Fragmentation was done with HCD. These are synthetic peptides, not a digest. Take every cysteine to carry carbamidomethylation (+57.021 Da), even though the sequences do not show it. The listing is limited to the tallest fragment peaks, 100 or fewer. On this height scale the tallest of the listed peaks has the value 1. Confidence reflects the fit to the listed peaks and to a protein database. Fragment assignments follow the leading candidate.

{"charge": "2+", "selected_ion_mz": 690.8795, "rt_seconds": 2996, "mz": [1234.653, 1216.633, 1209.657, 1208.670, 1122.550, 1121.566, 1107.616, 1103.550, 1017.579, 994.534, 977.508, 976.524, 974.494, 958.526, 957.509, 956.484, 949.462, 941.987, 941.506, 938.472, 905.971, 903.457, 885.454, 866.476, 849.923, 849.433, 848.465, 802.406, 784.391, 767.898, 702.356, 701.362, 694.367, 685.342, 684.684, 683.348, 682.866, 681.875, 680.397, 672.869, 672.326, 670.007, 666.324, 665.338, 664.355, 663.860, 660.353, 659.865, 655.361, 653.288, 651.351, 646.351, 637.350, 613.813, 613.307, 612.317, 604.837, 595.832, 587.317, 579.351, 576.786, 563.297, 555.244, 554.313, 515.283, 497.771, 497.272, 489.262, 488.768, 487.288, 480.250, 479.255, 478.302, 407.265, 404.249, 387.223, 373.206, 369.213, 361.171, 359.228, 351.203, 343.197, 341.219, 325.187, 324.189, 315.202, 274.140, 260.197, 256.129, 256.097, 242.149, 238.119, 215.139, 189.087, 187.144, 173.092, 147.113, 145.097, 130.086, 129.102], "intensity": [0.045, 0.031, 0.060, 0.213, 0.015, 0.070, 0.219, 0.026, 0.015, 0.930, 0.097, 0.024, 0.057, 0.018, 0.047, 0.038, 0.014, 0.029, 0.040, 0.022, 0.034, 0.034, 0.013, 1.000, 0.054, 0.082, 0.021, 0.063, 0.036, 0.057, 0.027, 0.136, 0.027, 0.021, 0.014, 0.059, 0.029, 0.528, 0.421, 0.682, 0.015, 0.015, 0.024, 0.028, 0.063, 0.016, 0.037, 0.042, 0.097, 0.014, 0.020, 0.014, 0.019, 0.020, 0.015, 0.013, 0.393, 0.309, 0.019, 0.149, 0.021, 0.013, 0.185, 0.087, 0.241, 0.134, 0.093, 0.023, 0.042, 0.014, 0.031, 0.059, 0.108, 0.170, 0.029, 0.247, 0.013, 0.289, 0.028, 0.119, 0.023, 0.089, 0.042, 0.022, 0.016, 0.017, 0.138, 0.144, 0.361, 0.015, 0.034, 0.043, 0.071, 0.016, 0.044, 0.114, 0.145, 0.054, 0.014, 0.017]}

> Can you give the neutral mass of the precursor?
1379.744 Da [(m/z − 1.00728) × 2].

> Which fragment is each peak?
129.102: y1-H2O; 130.086: y1-NH3; 145.097: a2; 147.113: y1; 173.092: b2; 187.144: int. TL-CO; 215.139: int. TL; 242.149: int. LQ; 256.129: b3-H2O; 260.197: y2; 274.140: b3; 325.187: int. TLQ-H2O; 343.197: int. TLQ; 359.228: a4; 369.213: b4-H2O; 387.223: b4; 407.265: y3; 478.302: y4; 487.288: a5; 488.768: y8-H2O^2; 489.262: y8-NH3^2; 497.272: b5-H2O; 497.771: y8^2; 515.283: b5; 554.313: y9^2; 579.351: y5; 595.832: y10-H2O^2; 604.837: y10^2; 646.351: y11-H2O^2; 655.361: y11^2; 680.397: y6; 681.875: prec-H2O^2; 683.348: b6-H2O; 701.362: b6; 784.391: b7-H2O; 802.406: b7; 848.465: y7-H2O; 866.476: y7; 885.454: b8-H2O; 903.457: b8; 956.484: b9-H2O; 974.494: b9; 976.524: y8-H2O; 977.508: y8-NH3; 994.534: y8; 1103.550: b10-H2O; 1107.616: y9; 1121.566: b10; 1208.670: y10; 1216.633: b11-H2O; 1234.653: b11

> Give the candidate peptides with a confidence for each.
ATTLQWTTAFLK, probability 0.99

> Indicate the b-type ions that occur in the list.
b2, b3, b4, b5, b6, b7, b8, b9, b10 and b11.

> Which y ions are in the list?
y1, y2, y3, y4, y5, y6, y7, y8, y9, y10 and y11.

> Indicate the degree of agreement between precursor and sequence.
-0.3 ppm, based on a calculated m/z of 690.8797.

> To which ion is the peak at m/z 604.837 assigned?
Ion: y10^2. m/z: 604.837. Corresponds to the last 10 residues (TLQWTTAFLK), charge 2+.